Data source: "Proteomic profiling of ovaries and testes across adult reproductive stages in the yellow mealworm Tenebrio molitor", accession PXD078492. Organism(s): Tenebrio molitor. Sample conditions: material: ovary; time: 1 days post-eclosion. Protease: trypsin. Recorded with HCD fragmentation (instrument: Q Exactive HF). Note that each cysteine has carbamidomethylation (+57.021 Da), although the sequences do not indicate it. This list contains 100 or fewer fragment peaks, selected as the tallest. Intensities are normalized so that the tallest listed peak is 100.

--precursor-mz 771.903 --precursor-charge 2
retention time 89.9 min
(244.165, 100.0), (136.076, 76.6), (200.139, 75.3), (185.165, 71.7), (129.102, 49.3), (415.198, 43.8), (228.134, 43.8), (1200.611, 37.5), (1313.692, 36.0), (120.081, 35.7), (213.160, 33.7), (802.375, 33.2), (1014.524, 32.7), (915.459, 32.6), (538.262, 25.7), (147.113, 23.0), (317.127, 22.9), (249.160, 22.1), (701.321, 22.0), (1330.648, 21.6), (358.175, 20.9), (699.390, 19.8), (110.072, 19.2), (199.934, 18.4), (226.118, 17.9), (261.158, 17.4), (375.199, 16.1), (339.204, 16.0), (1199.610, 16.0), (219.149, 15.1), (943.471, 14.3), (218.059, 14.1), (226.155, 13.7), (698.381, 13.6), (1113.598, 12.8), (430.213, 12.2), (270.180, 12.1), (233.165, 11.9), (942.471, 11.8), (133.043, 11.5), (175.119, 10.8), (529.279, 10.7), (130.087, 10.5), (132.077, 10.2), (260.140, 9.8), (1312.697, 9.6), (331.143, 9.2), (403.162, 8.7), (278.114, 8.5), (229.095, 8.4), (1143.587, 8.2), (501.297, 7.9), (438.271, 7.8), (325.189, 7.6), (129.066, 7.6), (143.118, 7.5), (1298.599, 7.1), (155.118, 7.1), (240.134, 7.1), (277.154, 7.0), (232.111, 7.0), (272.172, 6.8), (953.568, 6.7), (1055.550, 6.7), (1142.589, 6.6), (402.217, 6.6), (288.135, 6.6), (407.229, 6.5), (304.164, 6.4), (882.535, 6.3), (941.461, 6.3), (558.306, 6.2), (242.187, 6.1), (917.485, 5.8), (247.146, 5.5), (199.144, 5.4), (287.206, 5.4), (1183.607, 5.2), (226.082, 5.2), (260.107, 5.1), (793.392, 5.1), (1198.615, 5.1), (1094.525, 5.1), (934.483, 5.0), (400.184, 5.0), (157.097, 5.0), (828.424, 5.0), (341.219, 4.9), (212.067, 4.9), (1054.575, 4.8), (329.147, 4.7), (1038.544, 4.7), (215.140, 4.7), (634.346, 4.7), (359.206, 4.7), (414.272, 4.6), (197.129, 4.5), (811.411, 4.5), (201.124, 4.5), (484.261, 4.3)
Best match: VIGCVVLTYYNNK, very strong, 99%
Formula: C70H111N17O20S
Calculated mass: 1541.7912 Da
Bonds covered: 11 of 12
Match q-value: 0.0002
Marked peaks: y1-18 (129.102); y1-17 (130.087); C(cam) immonium (133.043); Y immonium (136.076); y1 (147.113); a2 (185.165); b2 (213.160); a3 (242.187); y2 (261.158); b3 (270.180); int. GCV (317.127); int. IGC (331.143); y3-17 (358.175); y3 (375.199); a4 (402.217); b4 (430.213); b5 (529.279); y4 (538.262); y5 (701.321); y6 (802.375); y7 (915.459); y8 (1014.524); y9 (1113.598); y11 (1330.648)